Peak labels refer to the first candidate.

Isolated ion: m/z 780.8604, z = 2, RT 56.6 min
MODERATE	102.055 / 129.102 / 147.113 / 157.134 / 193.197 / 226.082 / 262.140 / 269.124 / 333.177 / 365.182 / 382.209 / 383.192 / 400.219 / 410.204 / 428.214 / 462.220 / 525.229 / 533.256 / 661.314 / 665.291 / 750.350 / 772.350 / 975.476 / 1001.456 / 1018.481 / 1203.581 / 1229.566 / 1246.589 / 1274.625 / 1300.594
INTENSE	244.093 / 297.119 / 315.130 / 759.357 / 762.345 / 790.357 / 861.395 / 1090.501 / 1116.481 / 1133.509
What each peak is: 147.11: y1 +K | 262.14: y2 +D | 333.18: y3 +A | 462.22: y4 +E | 533.26: y5 +A | 661.31: y6 +Q | 790.36: y7 +E | 861.40: y8 +A | 1018.48: y9 +R(+0.98) | 1133.51: y10 +D | 1246.59: y11 +L | 244.09: b2 +EN | 315.13: b3 +A | 428.21: b4 +L | 129.10: y1-H2O | 1001.46: y9-NH3 | 1116.48: y10-NH3 | 1229.57: y11-NH3 | 1300.59: y12-NH3 | 226.08: b2-H2O | 297.12: b3-H2O | 410.20: b4-H2O | 525.23: b5-H2O | 102.06: a1 | 400.22: a4 | 772.35: p-NH3^2+
Top candidate: ENALDR(+0.98)AEQAEADK
Confidence: 99%
Modified residues: citrullination on R6
Molecular formula: C62H101N19O28
Theoretical neutral mass: 1559.7063 Da
Bond coverage: 12 of 13
Stretches of unproven order: E1-N2

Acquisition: The sample derives from Homo sapiens. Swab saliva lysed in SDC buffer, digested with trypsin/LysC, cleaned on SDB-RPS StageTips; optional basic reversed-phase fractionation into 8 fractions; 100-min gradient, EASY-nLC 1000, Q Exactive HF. Sample details: material: saliva; clinical group: healthy; fraction: 6. enzyme=trypsin. Dissociation method: HCD.